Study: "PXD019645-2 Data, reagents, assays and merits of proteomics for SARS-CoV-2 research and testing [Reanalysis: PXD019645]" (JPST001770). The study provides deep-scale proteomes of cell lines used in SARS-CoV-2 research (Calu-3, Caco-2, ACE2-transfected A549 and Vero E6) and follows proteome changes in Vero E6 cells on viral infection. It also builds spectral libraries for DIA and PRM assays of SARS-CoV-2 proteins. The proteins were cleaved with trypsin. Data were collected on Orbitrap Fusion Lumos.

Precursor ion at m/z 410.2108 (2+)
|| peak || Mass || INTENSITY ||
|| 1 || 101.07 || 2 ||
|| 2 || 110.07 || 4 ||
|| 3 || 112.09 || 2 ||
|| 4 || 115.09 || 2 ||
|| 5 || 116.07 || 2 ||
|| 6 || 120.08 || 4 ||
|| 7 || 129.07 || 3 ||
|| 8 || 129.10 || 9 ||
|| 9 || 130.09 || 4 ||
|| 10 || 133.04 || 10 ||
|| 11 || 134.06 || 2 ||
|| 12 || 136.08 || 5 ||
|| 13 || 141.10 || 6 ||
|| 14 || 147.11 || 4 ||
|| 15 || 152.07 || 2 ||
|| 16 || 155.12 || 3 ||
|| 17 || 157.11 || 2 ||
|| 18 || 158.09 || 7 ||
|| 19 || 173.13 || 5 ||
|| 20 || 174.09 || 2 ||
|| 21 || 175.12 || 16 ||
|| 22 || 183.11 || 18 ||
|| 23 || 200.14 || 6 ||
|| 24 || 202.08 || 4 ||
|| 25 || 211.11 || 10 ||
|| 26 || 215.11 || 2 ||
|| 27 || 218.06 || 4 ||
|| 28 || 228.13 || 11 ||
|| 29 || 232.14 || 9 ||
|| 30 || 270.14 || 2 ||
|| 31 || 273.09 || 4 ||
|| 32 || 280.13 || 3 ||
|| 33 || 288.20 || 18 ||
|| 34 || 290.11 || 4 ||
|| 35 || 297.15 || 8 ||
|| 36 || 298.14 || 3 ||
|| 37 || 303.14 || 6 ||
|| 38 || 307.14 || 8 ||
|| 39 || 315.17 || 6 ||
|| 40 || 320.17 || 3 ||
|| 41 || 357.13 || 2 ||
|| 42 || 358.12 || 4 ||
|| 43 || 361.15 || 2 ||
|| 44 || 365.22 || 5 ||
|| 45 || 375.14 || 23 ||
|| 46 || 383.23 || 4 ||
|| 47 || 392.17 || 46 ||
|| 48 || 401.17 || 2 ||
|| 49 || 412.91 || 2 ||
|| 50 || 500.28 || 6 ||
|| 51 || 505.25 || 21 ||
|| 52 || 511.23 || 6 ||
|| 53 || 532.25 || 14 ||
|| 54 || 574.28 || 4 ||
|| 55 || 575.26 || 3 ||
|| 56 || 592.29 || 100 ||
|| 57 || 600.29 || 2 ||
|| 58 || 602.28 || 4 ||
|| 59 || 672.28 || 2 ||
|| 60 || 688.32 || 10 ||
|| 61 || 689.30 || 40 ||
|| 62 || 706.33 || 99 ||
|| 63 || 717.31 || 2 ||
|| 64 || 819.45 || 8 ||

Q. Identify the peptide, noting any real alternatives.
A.
#1 INSIC(+57.02)GR (confident)

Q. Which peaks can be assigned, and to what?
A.
592.29  y5
706.33  y6
392.17  y3
689.30  y6-NH3
375.14  y3-NH3
505.25  y4
175.12  y1
228.13  b2
211.11  b2-NH3
133.04  C(cam) immonium
688.32  y6-H2O
232.14  y2
297.15  b3-H2O
158.09  y1-NH3
315.17  b3
200.14  a2
202.08  internal-NS
218.06  internal-C(+57.02)G
574.28  y5-H2O
298.14  b3-NH3
575.26  y5-NH3
215.11  y2-NH3
157.11  y1-H2O
361.15  internal-SIC(+57.02)
112.09  R-NH3 immonium
174.09  internal-NS-CO